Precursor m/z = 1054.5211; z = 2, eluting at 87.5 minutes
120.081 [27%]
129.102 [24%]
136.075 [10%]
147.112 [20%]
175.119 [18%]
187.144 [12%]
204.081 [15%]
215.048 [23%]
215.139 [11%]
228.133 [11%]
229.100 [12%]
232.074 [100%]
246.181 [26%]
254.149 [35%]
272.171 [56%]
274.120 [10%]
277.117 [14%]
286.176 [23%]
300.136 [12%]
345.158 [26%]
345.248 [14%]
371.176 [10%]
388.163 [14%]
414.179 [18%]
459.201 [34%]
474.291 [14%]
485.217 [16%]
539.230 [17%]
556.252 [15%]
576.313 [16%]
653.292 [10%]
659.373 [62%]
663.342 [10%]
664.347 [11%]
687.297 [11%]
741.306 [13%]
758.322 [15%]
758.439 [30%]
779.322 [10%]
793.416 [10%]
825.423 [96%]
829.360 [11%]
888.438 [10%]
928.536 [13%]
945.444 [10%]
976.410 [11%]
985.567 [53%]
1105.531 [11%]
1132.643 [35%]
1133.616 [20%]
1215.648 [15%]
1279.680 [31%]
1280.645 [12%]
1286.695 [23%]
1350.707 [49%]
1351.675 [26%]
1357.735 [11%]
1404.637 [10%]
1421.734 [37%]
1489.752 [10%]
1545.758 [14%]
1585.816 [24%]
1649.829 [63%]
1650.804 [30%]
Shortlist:
1) AC[Carbamidomethyl]LNPMAAM[Oxidation]FGGIVGQEVVK 99%
Mods: carbamidomethylation on C2 and oxidation on M9; Monoisotopic mass: 2107.0264 Da; Error: +0.6 ppm; Matched intensity: 67%; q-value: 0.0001; Taxon: Marchantia polymorpha; Neutral mass: 2107.028 Da
Explained peaks: 120.08 [imm. F]; 129.10 [y1-H2O]; 147.11 [y1]; 204.08 [a2]; 228.13 [int. LN]; 229.10 [int. PM]; 232.07 [b2]; 246.18 [y2]; 274.12 [int. C[Carbamidomethyl]L]; 300.14 [int. PMA]; 345.16 [b3]; 345.25 [y3]; 371.18 [int. PMAA]; 388.16 [int. C[Carbamidomethyl]LN]; 414.18 [int. NPMA]; 459.20 [b4]; 474.29 [y4]; 485.22 [int. C[Carbamidomethyl]LNP]; 539.23 [b5-NH3]; 556.25 [b5]; 659.37 [y6]; 687.30 [b6]; 741.31 [b7-NH3]; 758.32 [b7]; 758.44 [y7]; 825.42 [y16^2+]; 829.36 [b8]; 928.54 [y9]; 976.41 [b9]; 985.57 [y10]; 1132.64 [y11]; 1279.68 [y12]; 1350.71 [y13]; 1357.74 [y14-CH4SO]; 1421.73 [y14]; 1649.83 [y16]

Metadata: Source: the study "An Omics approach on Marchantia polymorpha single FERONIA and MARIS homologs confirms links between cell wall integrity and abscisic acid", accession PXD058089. Sample from Marchantia polymorpha. Experimental condition: run type: fraction series; material: thallus with rhizoids; pooled conditions: Tak-1, Tak-2, Mpfer-1, Mpmri-1; extract: strong cation exchange fractionation; fraction: SCX fraction 6. The peptides result from digestion with trypsin. How were the spectra acquired? On Q Exactive Plus, using HCD.